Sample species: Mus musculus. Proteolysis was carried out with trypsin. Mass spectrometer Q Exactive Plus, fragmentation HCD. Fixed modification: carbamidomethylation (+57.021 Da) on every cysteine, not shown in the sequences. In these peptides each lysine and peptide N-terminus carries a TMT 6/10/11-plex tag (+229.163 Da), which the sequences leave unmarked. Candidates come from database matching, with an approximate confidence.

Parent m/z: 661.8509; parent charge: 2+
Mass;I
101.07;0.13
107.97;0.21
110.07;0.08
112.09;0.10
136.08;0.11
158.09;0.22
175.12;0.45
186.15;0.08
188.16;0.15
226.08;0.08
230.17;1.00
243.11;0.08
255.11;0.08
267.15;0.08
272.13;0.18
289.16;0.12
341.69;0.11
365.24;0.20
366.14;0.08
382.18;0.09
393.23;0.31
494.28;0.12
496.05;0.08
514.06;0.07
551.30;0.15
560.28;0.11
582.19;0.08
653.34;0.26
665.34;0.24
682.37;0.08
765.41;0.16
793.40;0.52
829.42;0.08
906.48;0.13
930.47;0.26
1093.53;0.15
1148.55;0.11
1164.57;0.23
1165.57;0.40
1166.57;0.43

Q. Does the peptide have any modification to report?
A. None to report.

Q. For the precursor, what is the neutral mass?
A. 1321.687 Da, where the mass equals 2 times (m/z − 1.00728).

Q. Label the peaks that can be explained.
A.
175.12 y1+
289.16 y2+
829.42 y7+
930.47 y8+
393.23 b1+
494.28 b2+
551.30 b3+
665.34 b4+
793.40 b5+
906.48 b6+
158.09 y1-NH3+
272.13 y2-NH3+
365.24 a1+
765.41 a5+
653.34 parent-NH3++
243.11 NQ internal
101.07 immonium Q
112.09 immonium R-NH3
136.08 immonium Y
230.17 whole tag

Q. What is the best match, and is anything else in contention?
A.
1. YTGNQIQNR, very high, 99%

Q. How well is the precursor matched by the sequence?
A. m/z (calc) = 661.8544; error = -5.2 ppm.